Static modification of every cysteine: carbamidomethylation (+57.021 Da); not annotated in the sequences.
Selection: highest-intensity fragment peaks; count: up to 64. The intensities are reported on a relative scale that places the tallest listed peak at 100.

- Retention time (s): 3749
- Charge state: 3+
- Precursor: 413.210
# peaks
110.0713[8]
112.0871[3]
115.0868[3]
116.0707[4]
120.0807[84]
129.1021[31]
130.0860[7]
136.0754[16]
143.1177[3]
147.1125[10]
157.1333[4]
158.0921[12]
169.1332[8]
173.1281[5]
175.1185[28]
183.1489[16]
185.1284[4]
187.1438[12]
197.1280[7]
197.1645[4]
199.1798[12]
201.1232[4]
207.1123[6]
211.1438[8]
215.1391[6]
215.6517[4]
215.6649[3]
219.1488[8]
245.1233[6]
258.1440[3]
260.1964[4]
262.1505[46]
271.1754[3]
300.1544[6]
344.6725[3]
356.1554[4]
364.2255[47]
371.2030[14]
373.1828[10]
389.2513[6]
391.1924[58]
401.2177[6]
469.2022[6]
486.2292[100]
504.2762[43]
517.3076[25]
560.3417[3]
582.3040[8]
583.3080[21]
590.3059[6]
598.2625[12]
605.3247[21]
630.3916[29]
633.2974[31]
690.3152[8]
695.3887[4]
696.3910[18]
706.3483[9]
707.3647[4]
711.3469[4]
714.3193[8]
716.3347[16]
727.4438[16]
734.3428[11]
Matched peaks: 175.1185 = y1, 262.1505 = y2, 391.1924 = y3, 504.2762 = y4, 605.3247 = y5, 371.2030 = b3, 486.2292 = b4, 633.2974 = b5, 734.3428 = b6, 158.0921 = y1-NH3, 245.1233 = y2-NH3, 373.1828 = y3-H2O, 120.0807 = b2-NH3(2+), 469.2022 = b4-NH3, 716.3347 = b6-H2O, 706.3483 = a6, 187.1438 = internal-TI-CO, 197.1280 = internal-TI-H2O, 215.1391 = internal-TI, 112.0871 = imm(R-NH3)
Candidate: RVDN[Deamidated]FTIESR, 0.99
Modified residues: deamidation on N4 | Calculated mass: 1236.6099 Da | Matched intensity: 56% | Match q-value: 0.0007 | Observed mass: 1236.608 Da | Order not shown by the fragments: R1-D3

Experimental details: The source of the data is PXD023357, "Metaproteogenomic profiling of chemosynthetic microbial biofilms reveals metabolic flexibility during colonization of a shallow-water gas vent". Experimental condition: organism: microbial mat metagenome (Epsilon- and Gammaproteobacteria); material: filamentous microbial biofilm; setting: shallow-water marine gas vent, about 3 m depth; extract: total protein, Laemmli buffer and urea, in-gel trypsin digest; method: label-free nanoLC-MS/MS, C18, Q Exactive HF, data-dependent acquisition. Proteins were cut into peptides with trypsin.